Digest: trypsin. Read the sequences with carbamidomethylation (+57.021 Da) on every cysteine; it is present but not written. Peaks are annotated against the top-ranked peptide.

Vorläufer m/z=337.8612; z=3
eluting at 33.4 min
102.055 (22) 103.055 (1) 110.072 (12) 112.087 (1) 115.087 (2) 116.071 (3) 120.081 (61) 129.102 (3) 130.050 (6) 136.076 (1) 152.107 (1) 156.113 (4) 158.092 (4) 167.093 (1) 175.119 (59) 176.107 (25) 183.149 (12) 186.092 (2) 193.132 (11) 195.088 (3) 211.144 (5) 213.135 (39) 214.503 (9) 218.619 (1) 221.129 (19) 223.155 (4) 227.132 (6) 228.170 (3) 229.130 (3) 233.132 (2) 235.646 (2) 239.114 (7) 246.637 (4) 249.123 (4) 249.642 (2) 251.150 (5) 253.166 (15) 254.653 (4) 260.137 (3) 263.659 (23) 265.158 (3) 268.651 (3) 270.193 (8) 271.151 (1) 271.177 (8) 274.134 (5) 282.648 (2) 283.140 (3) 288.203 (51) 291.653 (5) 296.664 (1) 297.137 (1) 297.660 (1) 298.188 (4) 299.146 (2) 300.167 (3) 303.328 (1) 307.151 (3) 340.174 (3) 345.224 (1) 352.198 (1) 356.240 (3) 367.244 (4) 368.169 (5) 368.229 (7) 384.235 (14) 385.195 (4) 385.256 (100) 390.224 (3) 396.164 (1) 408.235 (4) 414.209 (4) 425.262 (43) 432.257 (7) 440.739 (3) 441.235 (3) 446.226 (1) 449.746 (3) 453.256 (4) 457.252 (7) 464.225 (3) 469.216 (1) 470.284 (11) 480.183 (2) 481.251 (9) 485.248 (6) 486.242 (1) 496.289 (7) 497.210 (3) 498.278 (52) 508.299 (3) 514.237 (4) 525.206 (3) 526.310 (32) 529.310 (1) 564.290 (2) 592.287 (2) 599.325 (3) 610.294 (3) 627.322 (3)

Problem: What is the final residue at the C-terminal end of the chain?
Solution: Residue: arginine (R).

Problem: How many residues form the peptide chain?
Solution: Length: 8 residues.

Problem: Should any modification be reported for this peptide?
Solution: The answer is no.

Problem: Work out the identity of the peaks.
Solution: 175.119 = y1 +R | 288.203 = y2 +I | 385.256 = y3 +P | 193.132 = y3 2+ | 449.746 = y7 2+ | 300.167 = y7 3+ | 270.193 = b2 +LR | 384.235 = b3 +N | 498.278 = b4 +N | 249.642 = b4 2+ | 627.322 = b5 +E | 158.092 = y1-NH3 | 271.177 = y2-NH3 | 367.244 = y3-H2O | 368.229 = y3-NH3 | 496.289 = y4-H2O | 440.739 = y7-H2O 2+ | 441.235 = y7-NH3 2+ | 253.166 = b2-NH3 | 481.251 = b4-NH3 | 610.294 = b5-NH3 | 356.240 = a3 | 470.284 = a4 | 599.325 = a5 | 183.149 = PI-CO internal | 211.144 = PI internal | 271.151 = RN internal | 385.195 = RNN internal | 514.237 = RNNE internal | 102.055 = imm. E | 112.087 = imm. R-NH3

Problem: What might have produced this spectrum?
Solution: LRNNEPIR (firm)